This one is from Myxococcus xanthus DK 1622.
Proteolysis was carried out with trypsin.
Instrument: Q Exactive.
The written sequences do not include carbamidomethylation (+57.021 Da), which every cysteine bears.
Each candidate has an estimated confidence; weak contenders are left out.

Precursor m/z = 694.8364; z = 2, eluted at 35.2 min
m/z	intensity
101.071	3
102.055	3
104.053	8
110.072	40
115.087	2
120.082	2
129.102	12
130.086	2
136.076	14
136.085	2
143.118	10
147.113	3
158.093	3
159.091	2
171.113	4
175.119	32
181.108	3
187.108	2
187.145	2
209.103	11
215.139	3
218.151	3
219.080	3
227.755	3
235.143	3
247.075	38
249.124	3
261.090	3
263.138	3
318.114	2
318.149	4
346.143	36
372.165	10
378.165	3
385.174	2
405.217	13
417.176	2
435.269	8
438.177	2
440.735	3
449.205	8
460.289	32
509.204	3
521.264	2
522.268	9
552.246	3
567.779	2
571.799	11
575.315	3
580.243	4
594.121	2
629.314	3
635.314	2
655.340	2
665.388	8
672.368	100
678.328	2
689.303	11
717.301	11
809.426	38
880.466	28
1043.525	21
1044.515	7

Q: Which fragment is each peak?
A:
175.119	y1
460.289	y4
575.315	y5
672.368	y6
809.426	y7
405.217	y7 2+
880.466	y8
440.735	y8 2+
1043.525	y9
522.268	y9 2+
571.799	y10 2+
629.314	y11 2+
247.075	b2
346.143	b3
509.204	b4
580.243	b5
717.301	b6
158.093	y1-NH3
655.340	y6-NH3
219.080	a2
318.149	a3
552.246	a5
689.303	a6
181.108	int AH-CO
187.145	int TL-CO
209.103	int AH
215.139	int TL
235.143	int VY-CO
263.138	int VY
372.165	int YAH
378.165	int DVY
385.174	int PDAT
449.205	int DVYA
104.053	immonium M
110.072	immonium H
136.076	immonium Y

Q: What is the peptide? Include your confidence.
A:
1. MDVYAHPDATLR (confidence 99%)

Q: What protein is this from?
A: Serine protease (MXAN_6352, Q1CYP7), residues 51 to 62.

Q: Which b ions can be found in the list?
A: b2, b3, b4, b5 and b6.